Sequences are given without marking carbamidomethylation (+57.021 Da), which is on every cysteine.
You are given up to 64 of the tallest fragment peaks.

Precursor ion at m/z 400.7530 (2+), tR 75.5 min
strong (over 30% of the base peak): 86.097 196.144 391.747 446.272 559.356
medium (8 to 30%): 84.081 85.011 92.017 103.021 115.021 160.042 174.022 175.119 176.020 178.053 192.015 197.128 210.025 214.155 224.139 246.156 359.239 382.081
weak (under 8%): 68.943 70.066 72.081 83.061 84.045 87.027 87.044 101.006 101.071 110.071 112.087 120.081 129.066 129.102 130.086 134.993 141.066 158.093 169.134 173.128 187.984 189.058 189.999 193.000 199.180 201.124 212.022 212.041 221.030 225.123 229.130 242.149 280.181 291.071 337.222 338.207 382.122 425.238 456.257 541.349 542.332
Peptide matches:
  QLLSLAR	0.95
Mods: none | Error: -0.2 ppm | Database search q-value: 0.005 | Order not fixed by the main ion series: Q1-L2
Interpreted peaks:
84.045: immonium Q-NH3
86.097: immonium L/I
101.071: a1+
112.087: immonium R-NH3
158.093: y1-NH3+
173.128: internal LS-CO
175.119: y1+
201.124: internal LS
214.155: a2+
224.139: b2-H2O+
225.123: b2-NH3+
229.130: y2-NH3+
242.149: b2+
246.156: y2+
280.181: y5++
337.222: b3-H2O+
338.207: b3-NH3+
359.239: y3+
391.747: p-H2O++
425.238: b4-NH3+
446.272: y4+
541.349: y5-H2O+
542.332: y5-NH3+
559.356: y5+

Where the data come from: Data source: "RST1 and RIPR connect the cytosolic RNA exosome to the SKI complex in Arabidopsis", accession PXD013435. Organism of origin: Arabidopsis thaliana. Experimental condition: strain: Col-0; material: flower buds. Digest: trypsin. Measurements were performed with Q Exactive as the instrument.